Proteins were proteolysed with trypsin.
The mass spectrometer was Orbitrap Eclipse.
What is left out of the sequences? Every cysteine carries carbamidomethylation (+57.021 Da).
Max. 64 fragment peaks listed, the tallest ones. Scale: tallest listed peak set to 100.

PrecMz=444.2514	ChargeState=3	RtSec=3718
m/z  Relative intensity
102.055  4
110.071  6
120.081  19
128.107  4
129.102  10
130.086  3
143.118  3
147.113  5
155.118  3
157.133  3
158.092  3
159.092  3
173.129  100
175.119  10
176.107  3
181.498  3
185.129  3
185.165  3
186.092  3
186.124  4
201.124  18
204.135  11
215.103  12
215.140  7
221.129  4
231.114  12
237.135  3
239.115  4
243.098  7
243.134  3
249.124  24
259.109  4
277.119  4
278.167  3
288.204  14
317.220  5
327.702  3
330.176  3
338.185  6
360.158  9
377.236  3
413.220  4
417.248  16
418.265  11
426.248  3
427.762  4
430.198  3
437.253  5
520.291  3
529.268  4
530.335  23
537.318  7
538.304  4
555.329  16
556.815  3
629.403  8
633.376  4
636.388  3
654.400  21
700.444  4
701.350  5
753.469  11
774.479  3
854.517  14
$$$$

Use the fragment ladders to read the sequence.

Neutral mass 1329.732 Da (precursor m/z 444.2514, 3+).

We read the y series from the C-terminus, starting from water plus a proton (19.018):
y1 147.113: +128.095 = K
y2 204.135: +57.022 = G
y3 317.220: +113.085 = L/I
y4 418.265: +101.045 = T
y5 555.329: +137.064 = H
y6 654.400: +99.071 = V
y7 753.469: +99.069 = V
y8 854.517: +101.048 = T
Gap between the last y ion and the whole peptide (MH+): 476.22 = a gap that this step does not resolve

Result: [476.22]TVVHTLGK, incomplete where a mass is shown. Any L could be I.

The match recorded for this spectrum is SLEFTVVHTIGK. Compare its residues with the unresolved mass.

SLEF weighs 476.227, for the gap of 476.22.
Peptide mass: 1329.729 Da (calculated).

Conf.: 99%
Fragment annotation:
y1+	147.113
y2+	204.135
y3+	317.220
y4+	418.265
y5+	555.329
y5++	278.167
y6+	654.400
y6++	327.702
y7+	753.469
y7++	377.236
y8+	854.517
y8++	427.762
b2+	201.124
y1-H2O+	129.102
y1-NH3+	130.086
y2-H2O+	186.124
y5-H2O+	537.318
y5-NH3+	538.304
y6-H2O+	636.388
y10-H2O++	556.815
a2+	173.129
internal-TI	215.140
internal-FT-CO	221.129
internal-FT-H2O	231.114
internal-VH	237.135
internal-HT	239.115
internal-LE	243.134
internal-FT	249.124
internal-EF-H2O	259.109
internal-EF	277.119
internal-VHT	338.185
internal-TVVH	437.253
imm(E)	102.055
imm(H)	110.071
imm(F)	120.081